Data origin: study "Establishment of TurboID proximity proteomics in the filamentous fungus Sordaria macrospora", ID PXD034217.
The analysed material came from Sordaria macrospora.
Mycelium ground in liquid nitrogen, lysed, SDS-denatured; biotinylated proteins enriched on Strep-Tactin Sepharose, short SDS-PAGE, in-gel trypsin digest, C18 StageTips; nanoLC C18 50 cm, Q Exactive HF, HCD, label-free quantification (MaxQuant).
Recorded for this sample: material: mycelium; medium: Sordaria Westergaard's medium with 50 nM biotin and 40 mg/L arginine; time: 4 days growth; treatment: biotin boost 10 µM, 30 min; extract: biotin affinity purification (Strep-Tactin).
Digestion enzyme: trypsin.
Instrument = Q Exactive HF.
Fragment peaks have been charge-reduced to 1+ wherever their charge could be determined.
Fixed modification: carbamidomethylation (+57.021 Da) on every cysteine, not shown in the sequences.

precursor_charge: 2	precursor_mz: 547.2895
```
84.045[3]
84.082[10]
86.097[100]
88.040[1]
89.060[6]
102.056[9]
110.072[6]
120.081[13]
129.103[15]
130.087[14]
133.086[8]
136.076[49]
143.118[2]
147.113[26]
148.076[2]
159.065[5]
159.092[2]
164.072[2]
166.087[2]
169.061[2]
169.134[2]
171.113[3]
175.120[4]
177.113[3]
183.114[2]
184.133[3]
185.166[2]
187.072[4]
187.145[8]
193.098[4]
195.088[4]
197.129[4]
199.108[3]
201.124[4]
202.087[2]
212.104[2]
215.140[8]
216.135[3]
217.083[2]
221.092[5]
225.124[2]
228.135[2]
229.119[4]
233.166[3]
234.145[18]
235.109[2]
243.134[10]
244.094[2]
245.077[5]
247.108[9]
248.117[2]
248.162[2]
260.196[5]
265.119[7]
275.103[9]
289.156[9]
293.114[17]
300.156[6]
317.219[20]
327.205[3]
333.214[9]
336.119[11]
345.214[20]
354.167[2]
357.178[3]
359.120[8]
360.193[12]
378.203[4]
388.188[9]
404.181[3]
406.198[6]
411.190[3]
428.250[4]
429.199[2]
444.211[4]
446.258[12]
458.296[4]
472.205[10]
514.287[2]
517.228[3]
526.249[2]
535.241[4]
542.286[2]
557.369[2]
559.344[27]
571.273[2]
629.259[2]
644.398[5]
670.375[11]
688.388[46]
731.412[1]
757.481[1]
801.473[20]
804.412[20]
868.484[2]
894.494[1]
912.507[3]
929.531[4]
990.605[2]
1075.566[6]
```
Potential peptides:
#1 YT[+27.9949]LELEGLK: low
#2 [+27.9949]-YTLELEGLK: very low
Protein match: 60S ribosomal protein L27 (SMACR_02509, A0A8S8ZN93) | Species: Sordaria macrospora | Neutral mass: 1092.564 Da
Interpreted peaks (first sequence):
mz,ion
84.045,E-H2O immonium
84.082,K-NH3 immonium
86.097,L/I immonium
102.056,E immonium
129.103,y1-H2O
130.087,y1-NH3
136.076,Y immonium
143.118,int GL-CO
147.113,y1
169.061,int EG-H2O
171.113,int GL
187.072,int EG
215.140,int T[+27.9949]L-CO
225.124,int T[+27.9949]L-H2O
243.134,int T[+27.9949]L
260.196,y2
265.119,a2
275.103,b2-H2O
293.114,b2
300.156,int LEG
317.219,y3
378.203,a3
388.188,b3-H2O
406.198,b3
428.250,y4-H2O
429.199,int ELEG
446.258,y4
517.228,b4-H2O
535.241,b4
559.344,y5
670.375,y6-H2O
688.388,y6
801.473,y7
912.507,y8-H2O